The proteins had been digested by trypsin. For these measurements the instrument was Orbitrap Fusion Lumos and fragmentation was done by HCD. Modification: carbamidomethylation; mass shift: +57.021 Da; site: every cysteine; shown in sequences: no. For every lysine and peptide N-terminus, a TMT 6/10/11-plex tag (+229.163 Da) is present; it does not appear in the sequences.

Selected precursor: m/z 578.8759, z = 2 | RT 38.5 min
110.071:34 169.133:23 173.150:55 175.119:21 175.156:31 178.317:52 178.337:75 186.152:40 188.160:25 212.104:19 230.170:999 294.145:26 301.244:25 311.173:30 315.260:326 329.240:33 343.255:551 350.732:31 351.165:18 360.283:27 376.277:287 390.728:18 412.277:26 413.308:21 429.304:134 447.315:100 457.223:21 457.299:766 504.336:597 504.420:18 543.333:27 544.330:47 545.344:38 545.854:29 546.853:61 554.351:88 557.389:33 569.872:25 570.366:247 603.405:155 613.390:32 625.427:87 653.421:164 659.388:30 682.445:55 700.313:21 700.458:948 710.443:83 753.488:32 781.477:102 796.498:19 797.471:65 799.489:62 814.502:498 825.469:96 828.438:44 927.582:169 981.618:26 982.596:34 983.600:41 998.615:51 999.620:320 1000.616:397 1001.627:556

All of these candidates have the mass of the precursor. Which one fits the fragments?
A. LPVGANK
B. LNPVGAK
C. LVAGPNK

Answer: B
Matched b and y fragment ions: 4 for A, 13 for B and 4 for C.

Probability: 99%
What each peak is: 376.277 = y1 | 447.315 = y2 | 504.336 = y3 | 603.405 = y4 | 700.458 = y5 | 350.732 = y5++ | 814.502 = y6 | 343.255 = b1 | 457.299 = b2 | 554.351 = b3 | 653.421 = b4 | 710.443 = b5 | 781.477 = b6 | 797.471 = y6-NH3 | 315.260 = a1 | 429.304 = a2 | 625.427 = a4 | 682.445 = a5 | 753.488 = a6 | 569.872 = prec-H2O++ | 570.366 = prec-NH3++ | 212.104 = int. NP | 311.173 = int. NPV | 230.170 = tag ion